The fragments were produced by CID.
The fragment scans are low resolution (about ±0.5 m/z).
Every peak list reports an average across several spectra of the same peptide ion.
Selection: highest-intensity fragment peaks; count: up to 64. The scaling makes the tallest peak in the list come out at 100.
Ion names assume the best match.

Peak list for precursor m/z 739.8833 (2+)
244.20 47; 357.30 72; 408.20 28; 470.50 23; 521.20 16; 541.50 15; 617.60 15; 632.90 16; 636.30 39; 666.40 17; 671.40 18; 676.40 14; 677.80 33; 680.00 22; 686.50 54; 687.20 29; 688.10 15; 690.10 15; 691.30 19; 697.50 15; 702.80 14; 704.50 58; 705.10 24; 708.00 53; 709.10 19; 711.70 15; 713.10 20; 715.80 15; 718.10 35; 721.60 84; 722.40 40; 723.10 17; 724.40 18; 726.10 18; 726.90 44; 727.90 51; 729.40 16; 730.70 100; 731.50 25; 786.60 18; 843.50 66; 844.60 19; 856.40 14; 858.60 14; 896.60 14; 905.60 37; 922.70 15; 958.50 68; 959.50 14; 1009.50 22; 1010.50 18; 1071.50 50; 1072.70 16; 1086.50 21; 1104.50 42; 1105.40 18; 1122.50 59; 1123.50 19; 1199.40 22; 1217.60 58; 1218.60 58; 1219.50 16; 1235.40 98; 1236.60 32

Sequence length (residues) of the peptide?
14 residues long.

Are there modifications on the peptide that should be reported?
Yes, as follows: oxidation on M1 and oxidation on M3.

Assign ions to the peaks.
244.20 (y2), 357.30 (y3), 408.20 (b3), 521.20 (b4), 541.50 (y5), 636.30 (b5), 666.40 (y13++), 729.40 (y7), 730.70 (precursor-H2O++), 786.60 (y8), 843.50 (y9), 844.60 (y9 iso1), 958.50 (y10), 959.50 (y10 iso1), 1009.50 (b10), 1010.50 (b10 iso1), 1071.50 (y11), 1072.70 (y11 iso1), 1104.50 (b11-H2O), 1105.40 (b11-H2O iso1), 1122.50 (b11), 1123.50 (b11 iso1), 1217.60 (b12-H2O), 1218.60 (y12), 1219.50 (y12 iso1)

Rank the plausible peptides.
M(ox)LM(ox)LDGGSTAILPK
P(correct): 99%

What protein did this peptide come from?
Uncharacterized protein C57A7.07c (SPAC57A7.07c, P87138), residues 1 to 14.

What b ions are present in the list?
b3, b4, b5, b10 and b11.

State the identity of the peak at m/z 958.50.
The peak at m/z 958.50 belongs to y10, i.e. the last 10 residues (DGGSTAILPK), charge 1+.